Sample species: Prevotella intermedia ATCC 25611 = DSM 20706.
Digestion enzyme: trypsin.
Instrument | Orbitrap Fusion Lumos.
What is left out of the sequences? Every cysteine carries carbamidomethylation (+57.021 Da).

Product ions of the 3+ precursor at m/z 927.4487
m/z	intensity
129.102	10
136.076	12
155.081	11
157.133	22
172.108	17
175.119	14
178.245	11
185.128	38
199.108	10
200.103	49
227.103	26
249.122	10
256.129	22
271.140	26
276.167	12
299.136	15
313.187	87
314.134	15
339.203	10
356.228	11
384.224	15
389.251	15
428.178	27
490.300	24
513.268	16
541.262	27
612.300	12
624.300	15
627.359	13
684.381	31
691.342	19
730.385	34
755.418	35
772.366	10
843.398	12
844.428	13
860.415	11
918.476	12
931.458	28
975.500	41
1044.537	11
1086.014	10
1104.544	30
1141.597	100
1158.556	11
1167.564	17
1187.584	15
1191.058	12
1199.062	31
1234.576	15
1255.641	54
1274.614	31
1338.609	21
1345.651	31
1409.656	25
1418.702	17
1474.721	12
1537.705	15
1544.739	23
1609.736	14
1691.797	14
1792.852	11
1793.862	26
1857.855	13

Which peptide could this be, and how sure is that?
IAQAPESNITFAQASM[Oxidation]EGYAGHTLTR
Est. probability: 99%

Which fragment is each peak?
136.076: immonium Y, 157.133: a2+, 175.119: y1+, 185.128: b2+, 271.140: AQA internal, 276.167: y2+, 313.187: b3+, 314.134: PES internal, 356.228: a4+, 384.224: b4+, 389.251: y3+, 428.178: PESN internal, 490.300: y4+, 541.262: PESNI internal, 627.359: y5+, 684.381: y6+, 755.418: y7+, 918.476: y8+, 975.500: y9+, 1086.014: y20++, 1104.544: y10+, 1187.584: y11-CH4SO+, 1199.062: y22++, 1234.576: y23++, 1274.614: y12-CH4SO+, 1338.609: y12+, 1345.651: y13-CH4SO+, 1409.656: y13+, 1537.705: y14+, 1544.739: y15-CH4SO+, 1792.852: y17-CH4SO+
Further peaks fit a co-eluting peptide: ATTYYNPISNPSNSIGR (2+), giving 730.385: y7+, 844.428: y8+, 931.458: y9+, 1044.537: y10+, 1141.597: y11+, 1255.641: y12+, 1418.702: y13+